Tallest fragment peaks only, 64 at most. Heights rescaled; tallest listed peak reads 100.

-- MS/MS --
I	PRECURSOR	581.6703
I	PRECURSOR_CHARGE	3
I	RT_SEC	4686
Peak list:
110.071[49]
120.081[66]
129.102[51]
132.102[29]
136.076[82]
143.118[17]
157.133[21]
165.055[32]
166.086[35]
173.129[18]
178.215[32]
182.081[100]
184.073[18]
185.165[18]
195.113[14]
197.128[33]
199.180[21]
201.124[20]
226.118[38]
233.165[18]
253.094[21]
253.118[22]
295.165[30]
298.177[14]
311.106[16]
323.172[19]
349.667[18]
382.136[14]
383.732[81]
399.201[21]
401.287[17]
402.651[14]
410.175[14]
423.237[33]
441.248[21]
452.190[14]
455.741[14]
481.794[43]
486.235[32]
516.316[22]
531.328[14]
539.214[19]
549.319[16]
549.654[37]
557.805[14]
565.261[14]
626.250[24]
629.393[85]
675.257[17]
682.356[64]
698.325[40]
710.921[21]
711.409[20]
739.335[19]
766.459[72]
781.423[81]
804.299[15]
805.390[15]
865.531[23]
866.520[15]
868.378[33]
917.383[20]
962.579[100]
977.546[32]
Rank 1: PPQYPVVPVHLDRII [secure]
PTMs: none
Elemental formula: C83H131N21O20
Monoisotopic mass: 1741.9879 Da
Precursor error: +0.7 ppm
Cleavages seen: 12 of 14
From protein: Non-secretory ribonuclease (RNASE2, P10153)
Residues: 147-161
Taxon: Homo sapiens
What each peak is:
y1 132.102
y3 401.287
y4 516.316
y5 629.393
y6 766.459
y6 2+ 383.732
y7 865.531
y8 962.579
y8 2+ 481.794
y9 2+ 531.328
y12 2+ 710.921
y14 3+ 549.319
b2 195.113
b3 323.172
b4 486.235
b6 682.356
b7 781.423
b9 977.546
b10 2+ 557.805
int PV 197.128
int PQ 226.118
imm H 110.071
imm Y 136.076

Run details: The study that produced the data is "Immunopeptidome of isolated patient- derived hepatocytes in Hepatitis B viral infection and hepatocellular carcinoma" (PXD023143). Sample: Homo sapiens. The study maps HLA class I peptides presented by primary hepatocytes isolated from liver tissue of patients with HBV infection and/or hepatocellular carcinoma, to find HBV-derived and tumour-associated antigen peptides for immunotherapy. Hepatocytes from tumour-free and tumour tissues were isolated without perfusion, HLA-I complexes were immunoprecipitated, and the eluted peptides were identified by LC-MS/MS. Experimental condition: extract: HLA-I bound peptides (immunoprecipitation). There was no protease digestion in this experiment. Setup: Orbitrap Fusion Lumos, HCD.